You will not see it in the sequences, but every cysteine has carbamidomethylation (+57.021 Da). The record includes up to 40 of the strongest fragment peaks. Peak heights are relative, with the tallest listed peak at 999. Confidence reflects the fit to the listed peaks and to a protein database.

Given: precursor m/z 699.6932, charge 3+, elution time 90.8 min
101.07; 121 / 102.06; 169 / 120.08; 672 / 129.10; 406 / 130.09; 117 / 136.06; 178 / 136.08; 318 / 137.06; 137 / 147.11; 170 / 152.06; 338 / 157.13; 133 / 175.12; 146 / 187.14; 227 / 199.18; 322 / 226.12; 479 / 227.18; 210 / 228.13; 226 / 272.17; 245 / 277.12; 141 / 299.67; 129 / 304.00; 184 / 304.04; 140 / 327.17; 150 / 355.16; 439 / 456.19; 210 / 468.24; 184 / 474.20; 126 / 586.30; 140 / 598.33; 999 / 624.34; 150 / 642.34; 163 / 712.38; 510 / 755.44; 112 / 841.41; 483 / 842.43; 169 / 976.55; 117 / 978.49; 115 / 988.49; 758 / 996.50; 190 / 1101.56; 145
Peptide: IIEQGTPQEIFENPQTPR
Match probability: 0.99
Mods: none
Molecular formula: C92H145N25O31
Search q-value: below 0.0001
Protein: Probable ABC transporter ATP-binding protein PEB1C (glnQ, A0AAI8MLV4)
Measured neutral mass: 2096.058 Da
Residues whose order the peaks leave open: E3-T6, P7-E9, P14-T16
Identified fragments:
101.07; 121 [immonium Q] / 102.06; 169 [immonium E] / 120.08; 672 [immonium F] / 129.10; 406 [none] / 130.09; 117 [none] / 136.06; 178 [none] / 136.08; 318 [none] / 137.06; 137 [none] / 147.11; 170 [none] / 152.06; 338 [none] / 157.13; 133 [none] / 175.12; 146 [y1] / 187.14; 227 [none] / 199.18; 322 [a2] / 226.12; 479 [int(PQ)] / 227.18; 210 [b2] / 228.13; 226 [none] / 272.17; 245 [y2] / 277.12; 141 [int(FE)] / 299.67; 129 [y5(2+)] / 304.00; 184 [none] / 304.04; 140 [none] / 327.17; 150 [int(TPQ)] / 355.16; 439 [int(PQE)] / 456.19; 210 [none] / 468.24; 184 [int(PQEI)] / 474.20; 126 [none] / 586.30; 140 [none] / 598.33; 999 [y5] / 624.34; 150 [b6-H2O] / 642.34; 163 [b6] / 712.38; 510 [y6] / 755.44; 112 [none] / 841.41; 483 [y7] / 842.43; 169 [none] / 976.55; 117 [none] / 978.49; 115 [b9-H2O] / 988.49; 758 [y8] / 996.50; 190 [b9] / 1101.56; 145 [y9]

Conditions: This sample is of Helicobacter cinaedi CCUG 18818 = ATCC BAA-847 origin. Recorded for this sample: strain: ATCC BAA-847. enzyme=trypsin. Instrument of acquisition: Q Exactive HF.